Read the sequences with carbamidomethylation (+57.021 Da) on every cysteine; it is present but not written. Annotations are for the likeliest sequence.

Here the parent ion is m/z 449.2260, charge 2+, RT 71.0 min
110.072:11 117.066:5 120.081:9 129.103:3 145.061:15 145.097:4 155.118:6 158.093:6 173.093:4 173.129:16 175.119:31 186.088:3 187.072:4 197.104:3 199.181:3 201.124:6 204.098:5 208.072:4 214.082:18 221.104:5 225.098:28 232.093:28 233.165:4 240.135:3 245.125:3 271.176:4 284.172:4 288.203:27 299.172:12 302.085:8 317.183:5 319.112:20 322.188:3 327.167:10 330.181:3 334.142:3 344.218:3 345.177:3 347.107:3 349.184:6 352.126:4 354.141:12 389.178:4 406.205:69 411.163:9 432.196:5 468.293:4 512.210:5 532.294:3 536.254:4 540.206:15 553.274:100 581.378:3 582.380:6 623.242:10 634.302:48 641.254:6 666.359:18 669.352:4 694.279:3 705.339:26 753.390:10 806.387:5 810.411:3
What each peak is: y1 +R 175.12, y3 +SS 349.18, y4 +G 406.21, y5 +F 553.27, y6 +L 666.36, y7 +S 753.39, y8 +G 810.41, b2 +SG 145.06, b3 +S 232.09, b4 +L 345.18, y1-NH3 158.09, y2-NH3 245.13, y4-NH3 389.18, b3-H2O 214.08, b4-H2O 327.17, a2 117.07, a3 204.10, a4 317.18, SL-CO internal 173.13, SL internal 201.12, Imm-F 120.08
Rank 1: SGSLFGSSR
P(correct): 99%
Modified residues: none
Error: +2.5 ppm
Bonds covered: 7 of 8
Protein: Anaphase-promoting complex subunit 1 (ANAPC1, Q9H1A4)
Organism: Homo sapiens

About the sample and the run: The sample is from Homo sapiens. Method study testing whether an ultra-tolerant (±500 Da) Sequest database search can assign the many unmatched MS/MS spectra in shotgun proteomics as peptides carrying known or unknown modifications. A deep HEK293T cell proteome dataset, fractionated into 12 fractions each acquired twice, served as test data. Sample details: strain: HEK293T; material: cells; method: Q Exactive, data-dependent MS/MS. Proteins were subjected to digestion with trypsin. Precursors were fragmented using HCD.